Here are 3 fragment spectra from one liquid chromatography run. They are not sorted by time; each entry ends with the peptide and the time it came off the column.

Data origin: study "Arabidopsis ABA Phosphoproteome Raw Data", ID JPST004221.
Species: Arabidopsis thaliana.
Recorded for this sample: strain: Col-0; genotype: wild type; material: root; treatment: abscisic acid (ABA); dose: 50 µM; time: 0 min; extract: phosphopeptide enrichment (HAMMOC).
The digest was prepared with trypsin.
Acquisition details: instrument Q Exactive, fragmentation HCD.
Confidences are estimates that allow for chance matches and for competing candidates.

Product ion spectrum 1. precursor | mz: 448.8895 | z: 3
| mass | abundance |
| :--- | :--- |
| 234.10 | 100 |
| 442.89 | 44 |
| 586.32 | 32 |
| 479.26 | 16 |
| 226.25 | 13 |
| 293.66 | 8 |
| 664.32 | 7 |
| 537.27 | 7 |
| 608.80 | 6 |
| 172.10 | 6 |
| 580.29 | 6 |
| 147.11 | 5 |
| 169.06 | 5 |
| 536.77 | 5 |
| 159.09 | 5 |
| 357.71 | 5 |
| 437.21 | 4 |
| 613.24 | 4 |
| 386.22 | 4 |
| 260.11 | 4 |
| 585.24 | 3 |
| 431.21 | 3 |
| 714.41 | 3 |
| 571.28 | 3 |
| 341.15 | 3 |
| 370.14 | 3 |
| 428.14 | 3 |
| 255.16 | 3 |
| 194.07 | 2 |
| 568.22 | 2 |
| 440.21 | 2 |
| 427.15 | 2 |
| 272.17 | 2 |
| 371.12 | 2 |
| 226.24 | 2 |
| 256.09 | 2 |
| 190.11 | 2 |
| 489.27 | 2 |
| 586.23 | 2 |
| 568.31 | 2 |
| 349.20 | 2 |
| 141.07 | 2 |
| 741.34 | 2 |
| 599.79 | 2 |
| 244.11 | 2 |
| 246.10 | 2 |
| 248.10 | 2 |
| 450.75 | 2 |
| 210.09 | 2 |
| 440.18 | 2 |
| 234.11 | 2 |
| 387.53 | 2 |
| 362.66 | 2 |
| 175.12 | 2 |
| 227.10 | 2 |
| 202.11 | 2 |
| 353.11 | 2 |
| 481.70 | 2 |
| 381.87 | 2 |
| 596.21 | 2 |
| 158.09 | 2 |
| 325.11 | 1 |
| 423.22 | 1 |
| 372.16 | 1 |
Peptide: QGSDGWKPENVK [0.99]
Fragment annotation:
147.11,y1
158.09,a2
159.09,immonium W
169.06,b2-NH3
227.10,int. PE
244.11,int. GW
256.09,b3-NH3
293.66,y5²⁺
341.15,int. PEN
349.20,y6-NH3²⁺
357.71,y6²⁺
370.14,b4-H2O
371.12,b4-NH3
427.15,b5-H2O
428.14,b5-NH3
440.21,int. PENV
442.89,parent-H2O³⁺
450.75,y7²⁺
479.26,y8²⁺
489.27,y4
536.77,y9²⁺
568.31,y5-H2O
571.28,y10-H2O²⁺
580.29,y10²⁺
586.32,y5
608.80,y11²⁺
613.24,b6-H2O
714.41,y6
741.34,b7-H2O
RT (min): 27.8

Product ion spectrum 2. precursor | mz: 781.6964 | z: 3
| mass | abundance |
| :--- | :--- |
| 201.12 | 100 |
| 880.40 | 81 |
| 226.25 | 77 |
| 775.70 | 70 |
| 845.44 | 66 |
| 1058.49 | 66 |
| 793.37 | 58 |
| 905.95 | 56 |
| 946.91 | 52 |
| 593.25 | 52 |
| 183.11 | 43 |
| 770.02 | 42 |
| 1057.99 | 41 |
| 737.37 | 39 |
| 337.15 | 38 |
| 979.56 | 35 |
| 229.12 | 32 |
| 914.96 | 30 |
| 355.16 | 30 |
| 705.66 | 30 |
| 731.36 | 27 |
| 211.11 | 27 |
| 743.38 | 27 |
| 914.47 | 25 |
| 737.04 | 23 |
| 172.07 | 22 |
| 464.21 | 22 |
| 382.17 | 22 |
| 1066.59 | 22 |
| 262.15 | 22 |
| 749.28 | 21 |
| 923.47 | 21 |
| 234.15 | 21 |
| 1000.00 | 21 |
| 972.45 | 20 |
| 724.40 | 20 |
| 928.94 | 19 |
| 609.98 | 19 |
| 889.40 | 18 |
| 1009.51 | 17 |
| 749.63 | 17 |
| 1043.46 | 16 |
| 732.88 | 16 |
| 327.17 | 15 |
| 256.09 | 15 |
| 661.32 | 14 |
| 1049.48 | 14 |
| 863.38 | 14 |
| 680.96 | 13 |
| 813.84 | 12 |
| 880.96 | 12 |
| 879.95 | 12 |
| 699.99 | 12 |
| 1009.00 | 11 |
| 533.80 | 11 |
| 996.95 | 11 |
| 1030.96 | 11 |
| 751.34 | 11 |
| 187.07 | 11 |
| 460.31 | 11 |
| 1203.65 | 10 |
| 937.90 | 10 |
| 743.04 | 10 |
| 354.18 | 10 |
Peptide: EVGNSS[Phospho]PQNFHSPVAHDLISK [0.98]
Fragment annotation:
201.12,a2
211.11,b2-H2O
229.12,b2
234.15,y2
382.17,b4-H2O
460.31,y4
533.80,y10²⁺
705.66,y19³⁺
732.88,y13²⁺
775.70,parent-H2O³⁺
845.44,y15²⁺
879.95,y16-H3PO4²⁺
923.47,y17-H3PO4²⁺
928.94,y16²⁺
972.45,y17²⁺
979.56,y9
1009.00,y19-H3PO4²⁺
1009.51,y19-H3PO4²⁺ isotope
1049.48,y19-NH3²⁺
1057.99,y19²⁺
1058.49,y19²⁺ isotope
1066.59,y10
1203.65,y11
RT (min): 64.9

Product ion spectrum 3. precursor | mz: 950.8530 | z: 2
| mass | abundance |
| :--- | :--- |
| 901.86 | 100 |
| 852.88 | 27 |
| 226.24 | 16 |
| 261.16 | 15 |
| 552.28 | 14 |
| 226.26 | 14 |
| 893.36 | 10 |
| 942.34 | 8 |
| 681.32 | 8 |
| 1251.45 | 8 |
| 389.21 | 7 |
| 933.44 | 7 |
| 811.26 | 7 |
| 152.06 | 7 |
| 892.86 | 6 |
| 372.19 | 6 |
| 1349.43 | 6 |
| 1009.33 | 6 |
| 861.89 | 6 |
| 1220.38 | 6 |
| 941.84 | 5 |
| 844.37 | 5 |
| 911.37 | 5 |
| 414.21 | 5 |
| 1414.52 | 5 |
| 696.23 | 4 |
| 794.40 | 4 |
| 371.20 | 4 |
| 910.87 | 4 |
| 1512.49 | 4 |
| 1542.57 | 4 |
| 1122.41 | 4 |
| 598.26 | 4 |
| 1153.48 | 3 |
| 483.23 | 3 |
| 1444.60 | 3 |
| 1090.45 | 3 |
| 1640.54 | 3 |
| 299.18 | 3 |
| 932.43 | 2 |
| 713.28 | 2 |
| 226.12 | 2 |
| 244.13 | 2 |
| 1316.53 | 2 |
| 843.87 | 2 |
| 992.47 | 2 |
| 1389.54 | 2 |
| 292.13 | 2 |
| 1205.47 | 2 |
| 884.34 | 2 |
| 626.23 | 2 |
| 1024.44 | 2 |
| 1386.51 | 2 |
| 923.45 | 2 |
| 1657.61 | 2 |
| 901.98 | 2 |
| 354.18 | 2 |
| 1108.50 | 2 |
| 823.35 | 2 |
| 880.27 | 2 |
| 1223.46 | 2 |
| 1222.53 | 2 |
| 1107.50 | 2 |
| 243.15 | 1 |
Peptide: AARDS[Phospho]DDS[Phospho]EIEYQNK [0.99]
Fragment annotation:
243.15,y2-H2O
244.13,y2-NH3
261.16,y2
292.13,int. YQ
299.18,b3
371.20,y3-H2O
372.19,y3-NH3
389.21,y3
414.21,b4
483.23,b5-H3PO4
552.28,y4
598.26,b6-H3PO4
626.23,b11-H3PO4²⁺
681.32,y5
696.23,b6
713.28,b7-H3PO4
794.40,y6
811.26,b7
901.86,parent-H3PO4²⁺
923.45,y7
941.84,parent-H2O²⁺
942.34,parent-NH3²⁺
992.47,y8-H3PO4
1009.33,b9-H3PO4
1090.45,y8
1107.50,y9-H3PO4
1108.50,y9-H3PO4 isotope
1122.41,b10-H3PO4
1205.47,y9
1220.38,b10
1222.53,y10-H3PO4
1251.45,b11-H3PO4
1349.43,b11
1414.52,b12-H3PO4
1512.49,b12
1542.57,b13-H3PO4
1640.54,b13
RT (min): 28.2